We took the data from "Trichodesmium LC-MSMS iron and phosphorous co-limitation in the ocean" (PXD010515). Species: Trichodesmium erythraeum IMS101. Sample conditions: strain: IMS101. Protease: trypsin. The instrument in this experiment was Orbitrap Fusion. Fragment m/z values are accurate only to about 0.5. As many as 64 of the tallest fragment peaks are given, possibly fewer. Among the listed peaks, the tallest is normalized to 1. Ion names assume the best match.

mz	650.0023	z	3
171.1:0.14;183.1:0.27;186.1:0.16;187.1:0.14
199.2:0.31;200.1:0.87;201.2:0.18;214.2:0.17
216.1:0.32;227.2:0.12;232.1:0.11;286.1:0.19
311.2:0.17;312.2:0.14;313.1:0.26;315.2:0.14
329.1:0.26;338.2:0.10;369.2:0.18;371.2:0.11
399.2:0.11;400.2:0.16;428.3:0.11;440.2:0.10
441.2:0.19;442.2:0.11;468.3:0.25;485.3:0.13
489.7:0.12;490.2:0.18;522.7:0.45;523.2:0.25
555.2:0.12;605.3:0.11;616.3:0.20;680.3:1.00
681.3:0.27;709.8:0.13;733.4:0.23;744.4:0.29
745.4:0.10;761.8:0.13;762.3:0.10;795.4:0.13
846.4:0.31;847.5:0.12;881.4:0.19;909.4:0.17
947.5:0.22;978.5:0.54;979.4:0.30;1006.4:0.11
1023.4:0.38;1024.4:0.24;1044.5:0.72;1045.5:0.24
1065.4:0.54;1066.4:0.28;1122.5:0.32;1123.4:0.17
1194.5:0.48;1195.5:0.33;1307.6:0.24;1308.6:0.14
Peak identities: 232.1 y2; 369.2 y3; 468.3 y4; 680.3 y6; 795.4 y7; 909.4 y8; 1023.4 y9; 1122.5 y10; 329.1 b3; 428.3 b4; 1006.4 y9-17; 311.2 b3-18; 400.2 a4; 681.3 y6 13C; 1024.4 y9 13C; 1123.4 y10 13C
Peptide call: LTNVVADIVNNDPDVHGR (0.99)
Modified residues: none | Molecular formula: C82H134N26O29 | Monoisotopic mass: 1946.9810 Da | Share of listed intensity explained: 26% | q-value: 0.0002 | From protein: Alpha-1,4 glucan phosphorylase (Tery_3694, Q10YB9) | Taxon: Trichodesmium erythraeum | Measured neutral mass: 1946.985 Da | Stretches of unproven order: L1-N3, V5-I8, P13-D14, G17-R18